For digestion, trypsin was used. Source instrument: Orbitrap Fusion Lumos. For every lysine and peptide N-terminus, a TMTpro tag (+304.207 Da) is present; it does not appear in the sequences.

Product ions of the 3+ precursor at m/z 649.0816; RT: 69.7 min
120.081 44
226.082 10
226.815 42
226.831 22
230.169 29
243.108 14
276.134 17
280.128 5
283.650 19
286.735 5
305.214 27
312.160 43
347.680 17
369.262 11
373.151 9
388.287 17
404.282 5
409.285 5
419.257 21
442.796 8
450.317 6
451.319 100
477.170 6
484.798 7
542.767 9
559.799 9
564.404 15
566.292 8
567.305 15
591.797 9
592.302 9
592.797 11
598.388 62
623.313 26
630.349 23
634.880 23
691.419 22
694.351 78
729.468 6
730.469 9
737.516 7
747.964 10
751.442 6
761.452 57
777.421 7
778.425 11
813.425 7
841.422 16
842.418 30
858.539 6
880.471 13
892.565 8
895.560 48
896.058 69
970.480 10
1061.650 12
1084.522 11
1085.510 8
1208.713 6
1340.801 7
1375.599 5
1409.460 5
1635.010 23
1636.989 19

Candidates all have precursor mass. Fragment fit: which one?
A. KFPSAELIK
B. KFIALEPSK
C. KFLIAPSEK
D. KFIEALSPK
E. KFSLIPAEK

Option A.

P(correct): 95%
Peak labels: {"451.319": "y1", "120.081": "F immonium", "305.214": "whole tag", "634.880": "b6 2+", "691.419": "b7 2+", "564.404": "y2", "1061.650": "y7", "369.262": "b1 2+", "747.964": "b8 2+", "442.796": "b2 2+", "737.516": "b1", "1208.713": "y8"}
Probably mixed in: NM[Oxidation]GAFQNVYFK, 3+, precursor 648.35. Ions: b2 566.292, y2 598.388, b3 623.313, b4 694.351, y3 761.452, b5 841.422